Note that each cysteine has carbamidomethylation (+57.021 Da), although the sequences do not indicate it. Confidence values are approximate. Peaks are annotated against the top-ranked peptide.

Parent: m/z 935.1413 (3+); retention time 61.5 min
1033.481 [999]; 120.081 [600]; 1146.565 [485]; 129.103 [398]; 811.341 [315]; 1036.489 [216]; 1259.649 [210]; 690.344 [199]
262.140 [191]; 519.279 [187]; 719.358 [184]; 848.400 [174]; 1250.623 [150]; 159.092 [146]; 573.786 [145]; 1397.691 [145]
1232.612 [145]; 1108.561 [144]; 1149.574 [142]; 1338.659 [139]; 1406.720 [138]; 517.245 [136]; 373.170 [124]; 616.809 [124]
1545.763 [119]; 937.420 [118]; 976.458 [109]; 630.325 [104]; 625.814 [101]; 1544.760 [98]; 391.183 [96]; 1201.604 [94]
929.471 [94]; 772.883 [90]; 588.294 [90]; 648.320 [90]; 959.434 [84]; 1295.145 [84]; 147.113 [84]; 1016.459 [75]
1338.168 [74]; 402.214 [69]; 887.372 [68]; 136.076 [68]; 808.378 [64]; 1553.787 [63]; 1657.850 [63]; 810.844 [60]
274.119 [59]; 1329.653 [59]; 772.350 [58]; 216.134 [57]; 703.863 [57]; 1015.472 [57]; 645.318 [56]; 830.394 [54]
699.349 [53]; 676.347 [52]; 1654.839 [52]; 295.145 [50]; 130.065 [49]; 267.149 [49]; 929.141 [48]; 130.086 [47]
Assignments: 120.081 imm F, 129.103 y1-H2O, 130.086 y1-NH3, 136.076 imm Y, 147.113 y1, 159.092 imm W, 216.134 b2, 262.140 y2, 267.149 int. FF-CO, 274.119 int. SW, 295.145 int. FF, 373.170 y3-H2O, 391.183 y3, 402.214 b3, 517.245 y9²⁺, 519.279 y4, 573.786 y10²⁺, 588.294 b4, 616.809 b10-H2O²⁺, 625.814 b10²⁺, 630.325 y11²⁺, 645.318 b5, 648.320 y5, 690.344 b11-H2O²⁺, 699.349 b11²⁺, 703.863 y12²⁺, 719.358 y6, 772.883 b12²⁺, 808.378 b6, 830.394 y7-H2O, 848.400 y7, 929.141 prec-H2O³⁺, 929.471 prec-NH3³⁺, 937.420 b7, 959.434 y8-NH3, 976.458 y8, 1015.472 y9-H2O, 1016.459 y9-NH3, 1033.481 y9, 1036.489 b8, 1108.561 y19²⁺, 1146.565 y10, 1149.574 b9, 1201.604 y20²⁺, 1232.612 b10-H2O, 1250.623 b10, 1259.649 y11, 1329.653 y22-NH3²⁺, 1338.168 y22²⁺, 1338.659 y22²⁺ M+1, 1397.691 b11, 1406.720 y12, 1544.760 b12, 1545.763 b12 M+1, 1553.787 y13, 1654.839 y14, 1657.850 b13
Ranked matches:
  KSWWGYEVLTFFLLGQEAEKEDK [secure, 99%]
Elemental formula: C133H191N29O38
Precursor error: +4.1 ppm
Intensity explained: 92%
Cleavages seen: 22 of 22
Species: Homo sapiens
Precursor neutral mass: 2802.402 Da
Residues the ladder does not order: none

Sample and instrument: Sample species: Homo sapiens. Cleaved with trypsin. The fragments were produced by HCD.